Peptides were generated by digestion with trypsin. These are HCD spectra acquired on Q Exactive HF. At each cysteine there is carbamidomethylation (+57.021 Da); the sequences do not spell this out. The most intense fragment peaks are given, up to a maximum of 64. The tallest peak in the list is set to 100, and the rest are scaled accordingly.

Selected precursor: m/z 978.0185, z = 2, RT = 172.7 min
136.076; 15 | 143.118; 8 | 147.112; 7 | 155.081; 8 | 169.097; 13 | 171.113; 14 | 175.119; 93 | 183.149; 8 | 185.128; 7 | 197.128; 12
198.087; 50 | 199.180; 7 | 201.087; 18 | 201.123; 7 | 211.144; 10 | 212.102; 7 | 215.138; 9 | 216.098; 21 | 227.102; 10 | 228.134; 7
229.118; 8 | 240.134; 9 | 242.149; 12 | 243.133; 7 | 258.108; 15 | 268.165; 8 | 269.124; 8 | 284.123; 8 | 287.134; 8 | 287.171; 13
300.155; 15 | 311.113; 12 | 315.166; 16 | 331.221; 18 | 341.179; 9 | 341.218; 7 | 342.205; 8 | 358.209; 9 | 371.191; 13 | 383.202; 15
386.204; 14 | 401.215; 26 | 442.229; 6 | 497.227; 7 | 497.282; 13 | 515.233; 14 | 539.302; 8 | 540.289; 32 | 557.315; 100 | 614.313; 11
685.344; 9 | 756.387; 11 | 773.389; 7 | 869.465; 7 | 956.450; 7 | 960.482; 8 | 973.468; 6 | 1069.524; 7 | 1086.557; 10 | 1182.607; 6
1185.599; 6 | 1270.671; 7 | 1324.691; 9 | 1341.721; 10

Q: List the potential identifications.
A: GSAVAEVAAILAETDPERR, 0.99

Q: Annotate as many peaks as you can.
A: 143.118 = int AV-CO; 171.113 = int AV; 175.119 = y1; 185.128 = int AI; 198.087 = b3-H2O; 201.087 = int AE; 201.123 = int EV-CO; 216.098 = b3; 227.102 = int PE; 229.118 = int EV; 242.149 = int AVA; 287.171 = a4; 300.155 = int VAE; 315.166 = b4; 331.221 = y2; 358.209 = a5; 371.191 = int AVAE; 383.202 = int PER; 386.204 = b5; 539.302 = y4-H2O; 540.289 = y4-NH3; 557.315 = y4; 614.313 = b7; 685.344 = b8; 756.387 = b9; 773.389 = y6; 869.465 = b10; 956.450 = y8-NH3; 973.468 = y8; 1069.524 = y9-NH3; 1086.557 = y9; 1182.607 = y10-NH3; 1270.671 = y11; 1324.691 = y12-NH3; 1341.721 = y12

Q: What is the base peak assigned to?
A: The m/z 557.315 peak is y4, meaning the last 4 residues (PERR), charge 1+.

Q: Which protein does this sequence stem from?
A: Cilia- and flagella-associated protein 91 (CFAP91, A8IH47), residues 612 to 630; it is shared, with other genes numbering 1.

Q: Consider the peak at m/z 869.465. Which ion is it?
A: m/z 869.465 represents b10, namely the first 10 residues (GSAVAEVAAI), charge 1+.

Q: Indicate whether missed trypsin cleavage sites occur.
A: 1 found, after R18.